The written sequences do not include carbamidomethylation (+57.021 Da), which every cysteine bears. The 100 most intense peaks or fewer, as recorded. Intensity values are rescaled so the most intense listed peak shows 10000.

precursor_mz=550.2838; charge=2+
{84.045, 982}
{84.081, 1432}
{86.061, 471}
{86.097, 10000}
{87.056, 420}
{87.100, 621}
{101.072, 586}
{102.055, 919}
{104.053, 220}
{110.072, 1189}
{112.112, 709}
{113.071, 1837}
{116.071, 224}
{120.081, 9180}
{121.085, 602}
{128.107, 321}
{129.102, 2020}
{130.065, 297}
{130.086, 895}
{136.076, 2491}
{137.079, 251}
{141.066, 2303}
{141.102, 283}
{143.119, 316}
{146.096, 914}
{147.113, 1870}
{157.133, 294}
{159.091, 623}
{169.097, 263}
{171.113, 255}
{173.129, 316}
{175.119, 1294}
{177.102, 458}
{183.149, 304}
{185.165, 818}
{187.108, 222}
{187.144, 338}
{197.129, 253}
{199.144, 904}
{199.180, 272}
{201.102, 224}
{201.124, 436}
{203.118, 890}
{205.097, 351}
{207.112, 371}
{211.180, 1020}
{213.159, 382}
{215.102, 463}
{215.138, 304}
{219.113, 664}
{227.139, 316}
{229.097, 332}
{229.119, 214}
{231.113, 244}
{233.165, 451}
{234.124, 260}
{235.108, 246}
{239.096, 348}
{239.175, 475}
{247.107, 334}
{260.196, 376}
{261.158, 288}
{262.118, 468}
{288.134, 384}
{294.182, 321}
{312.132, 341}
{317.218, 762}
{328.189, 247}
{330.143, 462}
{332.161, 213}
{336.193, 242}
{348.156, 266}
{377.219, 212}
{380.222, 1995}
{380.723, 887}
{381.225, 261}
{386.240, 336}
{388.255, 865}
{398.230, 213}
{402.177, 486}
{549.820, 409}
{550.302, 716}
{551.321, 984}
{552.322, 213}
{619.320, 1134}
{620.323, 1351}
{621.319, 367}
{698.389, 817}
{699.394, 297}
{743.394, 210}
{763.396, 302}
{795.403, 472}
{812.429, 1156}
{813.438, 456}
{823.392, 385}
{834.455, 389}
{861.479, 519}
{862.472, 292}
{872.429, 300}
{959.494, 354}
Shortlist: {"[+26.0157]-GGFNFYAGLK": "85%", "anything else": "15%"}
Theoretical neutral mass: 1098.5498 Da | Bond coverage: 8 of 9 | Protein: Diamine oxidase [copper-containing] (AOC1, P19801) | Species: Homo sapiens | Measured neutral mass: 1098.553 Da | Residues the ladder does not order: F5-Y6
Peak labels: 84.045 is b1, 84.081 is immonium K-NH3, 86.097 is immonium L/I, 87.056 is immonium N, 87.100 is immonium L/I isotope, 113.071 is a2, 120.081 is immonium F, 121.085 is immonium F isotope, 129.102 is y1-H2O, 130.086 is y1-NH3, 136.076 is immonium Y, 137.079 is immonium Y isotope, 141.066 is b2, 143.119 is internal GL-CO, 147.113 is y1, 171.113 is internal GL, 177.102 is internal GF-CO, 205.097 is internal GF, 207.112 is internal YA-CO, 234.124 is internal FN-CO, 235.108 is internal YA, 260.196 is y2, 262.118 is internal FN, 288.134 is b3, 317.218 is y3, 388.255 is y4, 402.177 is b4, 698.389 is y6, 699.394 is y6 isotope, 795.403 is y7-NH3, 812.429 is y7, 813.438 is y7 isotope, 959.494 is y8

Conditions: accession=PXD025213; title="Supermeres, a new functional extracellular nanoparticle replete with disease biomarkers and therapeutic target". Sample organism: Homo sapiens. Protease: trypsin. Mass spectrometer Q Exactive Plus, fragmentation HCD.